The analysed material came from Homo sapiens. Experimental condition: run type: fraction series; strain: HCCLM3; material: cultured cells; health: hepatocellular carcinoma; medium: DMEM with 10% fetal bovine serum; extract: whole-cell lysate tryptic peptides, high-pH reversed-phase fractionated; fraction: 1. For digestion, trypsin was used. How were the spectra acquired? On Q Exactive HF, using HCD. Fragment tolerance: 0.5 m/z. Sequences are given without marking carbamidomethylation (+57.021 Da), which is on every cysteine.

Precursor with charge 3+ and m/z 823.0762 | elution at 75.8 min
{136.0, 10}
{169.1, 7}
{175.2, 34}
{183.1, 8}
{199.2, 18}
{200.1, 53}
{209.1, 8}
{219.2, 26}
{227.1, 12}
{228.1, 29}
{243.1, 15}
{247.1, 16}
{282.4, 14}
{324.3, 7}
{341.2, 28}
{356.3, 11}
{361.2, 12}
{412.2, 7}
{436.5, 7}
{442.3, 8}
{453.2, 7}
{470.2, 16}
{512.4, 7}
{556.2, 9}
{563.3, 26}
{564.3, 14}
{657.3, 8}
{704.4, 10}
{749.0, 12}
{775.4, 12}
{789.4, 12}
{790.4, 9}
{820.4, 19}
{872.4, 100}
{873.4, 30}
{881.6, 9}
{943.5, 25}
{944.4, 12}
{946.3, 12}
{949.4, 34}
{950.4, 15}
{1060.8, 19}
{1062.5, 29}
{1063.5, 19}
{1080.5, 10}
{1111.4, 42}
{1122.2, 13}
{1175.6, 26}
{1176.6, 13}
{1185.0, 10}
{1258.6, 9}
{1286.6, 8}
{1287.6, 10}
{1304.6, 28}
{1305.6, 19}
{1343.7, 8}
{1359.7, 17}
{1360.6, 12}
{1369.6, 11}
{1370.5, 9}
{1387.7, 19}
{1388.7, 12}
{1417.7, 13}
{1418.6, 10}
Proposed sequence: VFTTQELVQAFTHAPATLEADR with a sodium ion in place of a proton (+21.982 Da); the site is not settled, high, 90%
Source protein: Activator of 90 kDa heat shock protein ATPase homolog 1 (AHSA1, O95433)
Residues: 225-246
Protein's organism: Homo sapiens
Ions assigned: 175.2 [y1] | 219.2 [a2] | 247.1 [b2] | 361.2 [y3] | 436.5 [y8++] | 704.4 [y6] | 775.4 [y7] | 789.4 [b14-H2O++] | 872.4 [y8] | 873.4 [y8 M+1] | 943.5 [y9] | 944.4 [y9 M+1] | 946.3 [y17++] | 1060.8 [y19++] | 1062.5 [y10-H2O] | 1080.5 [y10] | 1111.4 [y20++] | 1175.6 [y21-H2O++] | 1185.0 [y21++] | 1286.6 [b11] | 1387.7 [b12] | 1388.7 [b12 M+1]